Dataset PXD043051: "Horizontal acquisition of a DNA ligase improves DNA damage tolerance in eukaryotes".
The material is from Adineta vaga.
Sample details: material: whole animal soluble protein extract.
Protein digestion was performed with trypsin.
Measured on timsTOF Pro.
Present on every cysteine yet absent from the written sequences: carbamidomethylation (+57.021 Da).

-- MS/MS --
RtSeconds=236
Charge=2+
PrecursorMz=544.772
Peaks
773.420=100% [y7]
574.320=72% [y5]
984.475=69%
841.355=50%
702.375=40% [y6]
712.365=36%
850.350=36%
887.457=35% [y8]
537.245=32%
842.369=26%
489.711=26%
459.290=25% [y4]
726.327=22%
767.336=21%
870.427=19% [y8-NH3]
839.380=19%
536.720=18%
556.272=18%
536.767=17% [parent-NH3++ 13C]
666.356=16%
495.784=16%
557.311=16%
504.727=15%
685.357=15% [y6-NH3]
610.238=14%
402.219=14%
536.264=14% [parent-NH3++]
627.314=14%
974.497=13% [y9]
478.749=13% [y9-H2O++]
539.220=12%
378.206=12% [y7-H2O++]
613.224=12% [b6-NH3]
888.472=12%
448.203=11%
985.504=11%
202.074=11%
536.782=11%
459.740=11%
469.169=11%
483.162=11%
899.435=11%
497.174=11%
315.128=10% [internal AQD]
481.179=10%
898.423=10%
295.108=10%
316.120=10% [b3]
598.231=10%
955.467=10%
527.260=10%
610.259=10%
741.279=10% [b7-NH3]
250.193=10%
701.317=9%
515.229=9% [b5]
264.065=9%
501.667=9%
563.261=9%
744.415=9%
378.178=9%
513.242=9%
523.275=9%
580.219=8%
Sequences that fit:
1. NSNAQDQLAK (99%)
Monoisotopic mass: 1087.5258 Da
Explained intensity: 36%
Backbone bonds with an ion: 6 of 9
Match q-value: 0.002